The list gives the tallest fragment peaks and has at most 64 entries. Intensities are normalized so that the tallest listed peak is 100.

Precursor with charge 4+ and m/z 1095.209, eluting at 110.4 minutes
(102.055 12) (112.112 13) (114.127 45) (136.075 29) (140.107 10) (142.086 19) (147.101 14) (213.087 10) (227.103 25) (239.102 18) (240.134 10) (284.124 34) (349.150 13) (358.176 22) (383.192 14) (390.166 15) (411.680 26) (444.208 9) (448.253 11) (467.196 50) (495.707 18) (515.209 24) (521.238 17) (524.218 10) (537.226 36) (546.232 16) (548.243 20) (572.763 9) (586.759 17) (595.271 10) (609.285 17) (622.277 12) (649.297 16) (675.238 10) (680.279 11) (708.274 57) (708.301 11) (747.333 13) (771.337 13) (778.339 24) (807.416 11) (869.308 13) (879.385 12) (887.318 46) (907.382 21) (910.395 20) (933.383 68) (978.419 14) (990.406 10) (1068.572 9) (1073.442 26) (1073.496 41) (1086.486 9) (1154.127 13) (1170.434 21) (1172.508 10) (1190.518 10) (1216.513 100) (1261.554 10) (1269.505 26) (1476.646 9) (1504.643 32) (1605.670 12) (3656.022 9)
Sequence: [TMTpro]-Y[Phospho]C[Carbamidomethyl]PQGTVADGAPSGTGDC[Carbamidomethyl]PDPGEVPEYPPYYQEEAGY
Estimated probability: 0.90
Modified residues: a TMTpro tag on the N-terminus, phosphorylation on Y1, carbamidomethylation on C2 and carbamidomethylation on C18 | Chemical formula: C182[13C]7H267N42[15N]2O70PS2 | Theoretical neutral mass: 4376.8040 Da | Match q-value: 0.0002 | Neutral mass: 4376.807 Da | Order not shown by the fragments: P3-Q4, T6-V7, D9-A11, P12-V24, P25-Y27, P28-A35, G36-Y37
Peak annotations:
mz,ion
102.055,immonium E
136.075,immonium Y
239.102,y2
284.124,int(PGE)
358.176,int(YPP)
383.192,int(PGEV)
390.166,int(PEY)
515.209,int(PSGTGD)
521.238,int(YPPY)
548.243,b1
595.271,int(PDPGEV)
609.285,int(PGEVPE)
649.297,int(PPYYQ)
680.279,a2
708.274,b2
747.333,int(PEYPPY)
778.339,int(PPYYQE)
933.383,b4
990.406,b5
1073.442,b6-H2O
1172.508,b7-H2O
1190.518,b7
1216.513,y10
1261.554,b8
1476.646,a11
1504.643,b11
1605.670,y13

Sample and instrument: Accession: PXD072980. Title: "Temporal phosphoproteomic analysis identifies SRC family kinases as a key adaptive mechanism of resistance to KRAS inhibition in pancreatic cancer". Sample from Homo sapiens. Sample conditions: strain: Panc 04.03; material: pancreatic cancer cells. Digest: trypsin. MS/MS on Orbitrap Exploris 480, fragmentation by HCD.